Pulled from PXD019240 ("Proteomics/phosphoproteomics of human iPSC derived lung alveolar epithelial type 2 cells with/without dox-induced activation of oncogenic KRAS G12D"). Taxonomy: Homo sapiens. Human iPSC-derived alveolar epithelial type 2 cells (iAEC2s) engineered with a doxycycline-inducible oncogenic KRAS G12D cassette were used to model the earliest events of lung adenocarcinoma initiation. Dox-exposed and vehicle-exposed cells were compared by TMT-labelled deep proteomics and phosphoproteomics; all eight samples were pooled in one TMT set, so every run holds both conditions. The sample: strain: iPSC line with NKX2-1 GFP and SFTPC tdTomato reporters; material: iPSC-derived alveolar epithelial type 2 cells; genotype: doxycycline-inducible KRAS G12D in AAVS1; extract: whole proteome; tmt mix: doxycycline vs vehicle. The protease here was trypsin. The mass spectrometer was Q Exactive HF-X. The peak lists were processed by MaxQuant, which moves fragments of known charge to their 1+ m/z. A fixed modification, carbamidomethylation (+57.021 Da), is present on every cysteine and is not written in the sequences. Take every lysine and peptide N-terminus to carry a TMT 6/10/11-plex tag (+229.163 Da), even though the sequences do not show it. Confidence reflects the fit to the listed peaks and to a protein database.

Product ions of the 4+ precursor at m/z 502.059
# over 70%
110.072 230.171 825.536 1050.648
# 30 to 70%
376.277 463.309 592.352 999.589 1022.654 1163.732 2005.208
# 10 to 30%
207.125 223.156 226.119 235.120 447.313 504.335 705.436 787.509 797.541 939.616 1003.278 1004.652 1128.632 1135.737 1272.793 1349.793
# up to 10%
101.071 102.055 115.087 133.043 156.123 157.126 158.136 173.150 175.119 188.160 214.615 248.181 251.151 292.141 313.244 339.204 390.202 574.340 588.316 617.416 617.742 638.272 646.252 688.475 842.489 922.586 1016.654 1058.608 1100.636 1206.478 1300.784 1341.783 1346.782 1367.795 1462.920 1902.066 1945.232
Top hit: TKHPQLHIESK (99%)
Modified residues: only the fixed ones
Backbone bonds with an ion: 9 of 10
Neutral mass: 2004.207 Da
Residues the ladder does not order: T1-K2
Marked peaks: 101.07 Imm-Q; 102.06 Imm-E; 110.07 Imm-H; 207.13 int. HP-CO; 223.16 int. LH-CO; 226.12 int. PQ; 230.17 tag ion; 235.12 int. HP; 251.15 int. LH; 339.20 int. PQL; 376.28 y1; 463.31 y2; 574.34 y3-H2O; 592.35 y3; 688.48 b2; 705.44 y4; 797.54 a3; 825.54 b3; 842.49 y5; 922.59 b4; 1022.65 a5; 1050.65 b5; 1135.74 a6; 1163.73 b6; 1272.79 a7; 1300.78 b7; 2005.21 precursor